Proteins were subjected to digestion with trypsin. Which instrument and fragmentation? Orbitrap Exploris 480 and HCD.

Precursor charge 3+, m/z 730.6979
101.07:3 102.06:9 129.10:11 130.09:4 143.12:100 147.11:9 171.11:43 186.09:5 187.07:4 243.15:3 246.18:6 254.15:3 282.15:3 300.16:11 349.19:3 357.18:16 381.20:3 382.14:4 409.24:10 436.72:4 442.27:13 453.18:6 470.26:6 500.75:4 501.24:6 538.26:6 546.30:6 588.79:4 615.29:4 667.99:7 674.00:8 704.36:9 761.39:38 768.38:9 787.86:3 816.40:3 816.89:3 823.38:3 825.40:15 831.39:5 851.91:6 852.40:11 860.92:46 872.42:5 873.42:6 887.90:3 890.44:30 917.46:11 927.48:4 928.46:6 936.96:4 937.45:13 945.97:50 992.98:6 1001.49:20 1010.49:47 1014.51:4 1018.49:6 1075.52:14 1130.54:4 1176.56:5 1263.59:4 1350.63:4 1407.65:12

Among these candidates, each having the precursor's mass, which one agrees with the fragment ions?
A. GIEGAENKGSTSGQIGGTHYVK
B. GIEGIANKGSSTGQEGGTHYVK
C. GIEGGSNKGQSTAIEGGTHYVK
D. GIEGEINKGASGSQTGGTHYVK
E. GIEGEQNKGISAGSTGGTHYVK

Choice B (GIEGIANKGSSTGQEGGTHYVK).

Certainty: secure
Explained peaks:
147.11 → y1
246.18 → y2
409.24 → y3
546.30 → y4
761.39 → y7
381.20 → y7++
890.44 → y8
1018.49 → y9
1075.52 → y10
538.26 → y10++
1176.56 → y11
588.79 → y11++
1263.59 → y12
1350.63 → y13
1407.65 → y14
768.38 → y15++
825.40 → y16++
860.92 → y17++
917.46 → y18++
945.97 → y19++
1010.49 → y20++
674.00 → y20+++
171.11 → b2
300.16 → b3
357.18 → b4
470.26 → b5
927.48 → b10
1014.51 → b11
129.10 → y1-H2O
130.09 → y1-NH3
872.42 → y8-H2O
436.72 → y8-H2O++
500.75 → y9-H2O++
501.24 → y9-NH3++
816.40 → y16-H2O++
816.89 → y16-NH3++
851.91 → y17-H2O++
852.40 → y17-NH3++
936.96 → y19-H2O++
937.45 → y19-NH3++
282.15 → b3-H2O
143.12 → a2
442.27 → a5
186.09 → int. AN
187.07 → int. EG
243.15 → int. NK
101.07 → immonium Q
102.06 → immonium E